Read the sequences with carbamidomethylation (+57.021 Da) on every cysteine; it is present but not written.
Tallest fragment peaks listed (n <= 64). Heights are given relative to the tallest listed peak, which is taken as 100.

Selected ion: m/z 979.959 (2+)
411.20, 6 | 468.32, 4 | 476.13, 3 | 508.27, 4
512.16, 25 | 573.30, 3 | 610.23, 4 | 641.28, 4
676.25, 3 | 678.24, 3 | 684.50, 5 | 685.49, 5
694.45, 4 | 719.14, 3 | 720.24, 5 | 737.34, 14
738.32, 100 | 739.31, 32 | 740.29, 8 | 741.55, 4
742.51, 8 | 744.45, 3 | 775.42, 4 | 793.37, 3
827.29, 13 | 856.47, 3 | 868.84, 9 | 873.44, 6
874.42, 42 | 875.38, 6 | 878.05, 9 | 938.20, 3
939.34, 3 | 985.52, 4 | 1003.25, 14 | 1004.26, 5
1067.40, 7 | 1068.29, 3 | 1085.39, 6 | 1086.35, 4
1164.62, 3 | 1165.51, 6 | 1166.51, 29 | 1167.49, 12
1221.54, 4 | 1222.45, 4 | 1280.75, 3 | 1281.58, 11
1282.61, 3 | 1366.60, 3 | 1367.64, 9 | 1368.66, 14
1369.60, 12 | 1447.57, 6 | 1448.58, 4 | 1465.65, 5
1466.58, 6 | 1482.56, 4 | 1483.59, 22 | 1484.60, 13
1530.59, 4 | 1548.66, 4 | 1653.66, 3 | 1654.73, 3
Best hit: GFTGIDSDYEK(+8.01)PETPER(+10.01), 99%
Mods: a heavy SILAC label on K11 and a heavy SILAC label on R17
Monoisotopic mass: 1957.9024 Da
Intensity explained: 79%
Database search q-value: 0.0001
Protein: Bifunctional 3'-phosphoadenosine 5'-phosphosulfate synthase 2 (PAPSS2, O95340)
Position in protein: 174-190
Organism: Homo sapiens
Peak labels: 411.20 y3 +PER(+10.01); 512.16 y4 +T; 641.28 y5 +E; 738.32 y6 +P; 874.42 y7 +K(+8.01); 1166.51 y9 +YE; 1281.58 y10 +D; 1368.66 y11 +S; 1483.59 y12 +D; 742.51 y12²⁺; 1653.66 y14 +GI; 827.29 y14²⁺; 878.05 y15²⁺ +T; 476.13 b5; 678.24 b7 +DS; 793.37 b8 +D; 1085.39 b10 +YE; 1221.54 b11 +K(+8.01); 1447.57 b13 +PE; 1548.66 b14 +T; 720.24 y6-H2O; 856.47 y7-H2O; 985.52 y8-H2O; 1465.65 y12-H2O; 1466.58 y12-NH3; 868.84 y15-H2O²⁺; 573.30 b6-H2O; 1067.40 b10-H2O; 1530.59 b14-H2O; 739.31 y6+i; 875.38 y7+i; 1068.29 b10-H2O+i; 1086.35 b10+i; 1167.49 y9+i; 1222.45 b11+i; 1282.61 y10+i; 1369.60 y11+i; 1448.58 b13+i; 1484.60 y12+i; 1654.73 y14+i

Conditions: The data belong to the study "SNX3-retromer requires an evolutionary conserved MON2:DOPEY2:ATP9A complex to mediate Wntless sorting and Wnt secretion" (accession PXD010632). Organism of origin: Homo sapiens. Sample conditions: strain: RPE-1; material: cell lysate; extract: GFP nanotrap immunoprecipitation; silac channels: GFP (light), GFP-SNX3 (medium), GFP-SNX12 (heavy). The digesting enzyme was trypsin. Which instrument and fragmentation? LTQ Orbitrap Velos and CID. Fragment m/z values are accurate only to about 0.5.